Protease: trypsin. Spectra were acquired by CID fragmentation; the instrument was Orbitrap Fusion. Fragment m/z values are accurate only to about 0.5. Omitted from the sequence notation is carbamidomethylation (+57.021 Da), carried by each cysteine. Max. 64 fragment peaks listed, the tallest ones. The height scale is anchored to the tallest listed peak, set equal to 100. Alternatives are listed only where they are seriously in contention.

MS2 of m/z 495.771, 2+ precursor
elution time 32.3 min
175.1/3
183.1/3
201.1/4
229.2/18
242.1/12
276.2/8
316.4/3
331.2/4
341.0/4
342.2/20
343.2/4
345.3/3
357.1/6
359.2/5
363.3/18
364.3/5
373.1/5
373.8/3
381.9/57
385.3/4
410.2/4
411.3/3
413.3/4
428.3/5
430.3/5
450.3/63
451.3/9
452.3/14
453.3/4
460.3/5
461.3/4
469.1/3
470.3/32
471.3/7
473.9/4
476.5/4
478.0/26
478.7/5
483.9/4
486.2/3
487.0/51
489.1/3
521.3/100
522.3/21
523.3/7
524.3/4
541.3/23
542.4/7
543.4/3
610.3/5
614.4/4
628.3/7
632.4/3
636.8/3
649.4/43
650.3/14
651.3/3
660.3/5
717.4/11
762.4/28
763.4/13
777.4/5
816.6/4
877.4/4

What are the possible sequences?
LDLQASSTR
P(correct): 99%

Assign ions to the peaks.
175.1 = y1 | 201.1 = a2 | 229.2 = b2 | 276.2 = y2 | 342.2 = b3 | 363.3 = y3 | 364.3 = y3 M+1 | 381.9 = y7++ | 450.3 = y4 | 451.3 = y4 M+1 | 452.3 = b4-H2O | 470.3 = b4 | 471.3 = b4 M+1 | 487.0 = parent-H2O++ | 521.3 = y5 | 522.3 = y5 M+1 | 541.3 = b5 | 542.4 = b5 M+1 | 610.3 = b6-H2O | 628.3 = b6 | 632.4 = y6-NH3 | 649.4 = y6 | 650.3 = y6 M+1 | 762.4 = y7 | 763.4 = y7 M+1 | 816.6 = b8 | 877.4 = y8

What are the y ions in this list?
y1, y2, y3, y4, y5, y6, y7 and y8.

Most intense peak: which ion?
m/z 521.3 is labelled y5, which refers to the last 5 residues (ASSTR), charge 1+.

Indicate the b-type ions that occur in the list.
b2, b3, b4, b5, b6 and b8.

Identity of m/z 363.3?
That peak, m/z 363.3, is y3: the last 3 residues (STR), charge 1+.